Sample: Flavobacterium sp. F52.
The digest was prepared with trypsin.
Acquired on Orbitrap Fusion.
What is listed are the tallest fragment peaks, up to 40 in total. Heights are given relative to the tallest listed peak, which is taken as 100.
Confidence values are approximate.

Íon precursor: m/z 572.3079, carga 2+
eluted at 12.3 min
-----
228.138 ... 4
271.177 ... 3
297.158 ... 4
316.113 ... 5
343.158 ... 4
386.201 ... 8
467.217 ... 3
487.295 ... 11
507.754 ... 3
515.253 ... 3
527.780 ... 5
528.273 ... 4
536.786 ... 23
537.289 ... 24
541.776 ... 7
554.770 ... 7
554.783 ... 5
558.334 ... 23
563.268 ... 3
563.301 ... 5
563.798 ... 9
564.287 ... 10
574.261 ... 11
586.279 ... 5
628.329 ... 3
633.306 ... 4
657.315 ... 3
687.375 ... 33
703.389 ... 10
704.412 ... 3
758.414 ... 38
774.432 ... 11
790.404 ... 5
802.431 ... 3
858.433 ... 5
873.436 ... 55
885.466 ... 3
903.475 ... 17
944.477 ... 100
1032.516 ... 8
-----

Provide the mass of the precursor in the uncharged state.
1142.601 Da, which is the difference m/z − 1.00728 multiplied by 2.

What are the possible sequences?
- AKADAEALQAR (99%)

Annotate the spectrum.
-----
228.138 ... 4 [unassigned]
271.177 ... 3 [b3]
297.158 ... 4 [unassigned]
316.113 ... 5 [internal DAE]
343.158 ... 4 [unassigned]
386.201 ... 8 [b4]
467.217 ... 3 [unassigned]
487.295 ... 11 [y4]
507.754 ... 3 [unassigned]
515.253 ... 3 [unassigned]
527.780 ... 5 [y10-H2O^2]
528.273 ... 4 [y10-NH3^2]
536.786 ... 23 [y10^2]
537.289 ... 24 [y10^2+i]
541.776 ... 7 [unassigned]
554.770 ... 7 [unassigned]
554.783 ... 5 [unassigned]
558.334 ... 23 [y5]
563.268 ... 3 [unassigned]
563.301 ... 5 [parent-H2O^2]
563.798 ... 9 [parent-NH3^2]
564.287 ... 10 [unassigned]
574.261 ... 11 [unassigned]
586.279 ... 5 [b6]
628.329 ... 3 [unassigned]
633.306 ... 4 [unassigned]
657.315 ... 3 [b7]
687.375 ... 33 [y6]
703.389 ... 10 [unassigned]
704.412 ... 3 [unassigned]
758.414 ... 38 [y7]
774.432 ... 11 [unassigned]
790.404 ... 5 [unassigned]
802.431 ... 3 [unassigned]
858.433 ... 5 [unassigned]
873.436 ... 55 [y8]
885.466 ... 3 [unassigned]
903.475 ... 17 [unassigned]
944.477 ... 100 [y9]
1032.516 ... 8 [unassigned]
-----

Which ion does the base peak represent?
The ion at m/z 944.477 is y9, corresponding to the last 9 residues (ADAEALQAR), charge 1+.

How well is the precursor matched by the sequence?
Error in ppm: -2.7 (calculated m/z 572.3095).

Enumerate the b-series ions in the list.
b3, b4, b6 and b7.